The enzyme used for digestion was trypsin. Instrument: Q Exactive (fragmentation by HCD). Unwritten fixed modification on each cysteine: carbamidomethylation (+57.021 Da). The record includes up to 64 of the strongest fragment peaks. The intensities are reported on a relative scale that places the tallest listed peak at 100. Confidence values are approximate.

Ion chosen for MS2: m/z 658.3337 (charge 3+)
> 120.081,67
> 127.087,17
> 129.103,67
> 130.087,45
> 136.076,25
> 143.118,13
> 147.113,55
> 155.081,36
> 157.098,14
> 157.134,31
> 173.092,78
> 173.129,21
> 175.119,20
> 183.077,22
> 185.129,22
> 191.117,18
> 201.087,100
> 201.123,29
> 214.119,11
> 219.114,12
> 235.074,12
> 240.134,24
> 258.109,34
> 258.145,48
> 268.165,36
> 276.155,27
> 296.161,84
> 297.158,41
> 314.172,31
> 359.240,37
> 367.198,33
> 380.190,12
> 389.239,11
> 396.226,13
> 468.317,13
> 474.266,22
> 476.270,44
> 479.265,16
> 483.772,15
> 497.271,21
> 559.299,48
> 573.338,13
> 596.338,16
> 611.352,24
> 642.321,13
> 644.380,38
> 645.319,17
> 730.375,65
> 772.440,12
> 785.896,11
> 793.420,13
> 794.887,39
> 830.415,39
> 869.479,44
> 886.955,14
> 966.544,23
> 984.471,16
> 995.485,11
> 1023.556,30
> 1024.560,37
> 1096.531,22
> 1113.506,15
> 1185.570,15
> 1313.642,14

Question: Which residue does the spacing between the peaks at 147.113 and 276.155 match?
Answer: The two peaks differ by 129.042; this matches glutamate (E), residue mass 129.043.

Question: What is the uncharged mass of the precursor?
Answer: 1971.979 Da; that is (m/z − 1.00728) times 3.

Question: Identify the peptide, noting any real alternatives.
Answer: EALAEGLGDLRQEDSLEK
Assignment confidence: 0.99

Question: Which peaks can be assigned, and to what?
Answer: y1-H2O (129.103), y1-NH3 (130.087), y1 (147.113), internal AL-CO (157.134), a2 (173.092), internal SL-CO (173.129), b2-H2O (183.077), internal AL (185.129), b2 (201.087), internal SL (201.123), internal QE (258.109), y2-H2O (258.145), y2 (276.155), b3-H2O (296.161), b3 (314.172), b4-H2O (367.198), y3 (389.239), y4 (476.270), y9++ (559.299), y11++ (645.319), y13++ (730.375), y14-H2O++ (785.896), y14++ (794.887), y15++ (830.415), y16++ (886.955)
Probably mixed in: VGGTVTVVSM(ox)GPPQAVDALR (3+, m/z 657.35): b2 (157.098), y1 (175.119), b3 (214.119), y3 (359.240), y4 (474.266), y5 (573.338), y8 (869.479), y9 (966.544), y10 (1023.556)